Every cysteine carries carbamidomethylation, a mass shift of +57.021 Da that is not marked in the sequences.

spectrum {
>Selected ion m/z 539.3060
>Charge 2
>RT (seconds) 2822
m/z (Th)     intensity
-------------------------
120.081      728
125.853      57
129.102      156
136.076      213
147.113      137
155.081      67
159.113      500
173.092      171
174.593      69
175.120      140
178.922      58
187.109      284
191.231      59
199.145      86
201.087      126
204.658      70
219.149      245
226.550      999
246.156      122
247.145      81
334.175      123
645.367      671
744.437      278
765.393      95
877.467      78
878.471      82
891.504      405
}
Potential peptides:
#1 SVFVSQLAAR (prob. 99%)
Elemental formula: C48H80N14O14 | Bond coverage: 5 of 9 | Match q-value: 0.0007 | Precursor neutral mass: 1076.597 Da
What each peak is: 120.081 -> immonium F; 159.113 -> a2; 175.120 -> y1; 187.109 -> b2; 219.149 -> internal VF-CO; 246.156 -> y2; 247.145 -> internal VF; 334.175 -> b3; 645.367 -> y6; 744.437 -> y7; 891.504 -> y8

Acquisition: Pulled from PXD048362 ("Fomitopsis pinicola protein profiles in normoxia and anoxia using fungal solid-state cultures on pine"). In terms of species, the sample is from Fomitopsis pinicola. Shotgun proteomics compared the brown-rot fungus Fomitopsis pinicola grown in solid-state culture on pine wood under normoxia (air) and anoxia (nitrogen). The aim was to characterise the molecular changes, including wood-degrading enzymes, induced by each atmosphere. Proteins were subjected to digestion with trypsin. Mass spectrometer used: Orbitrap Exploris 480.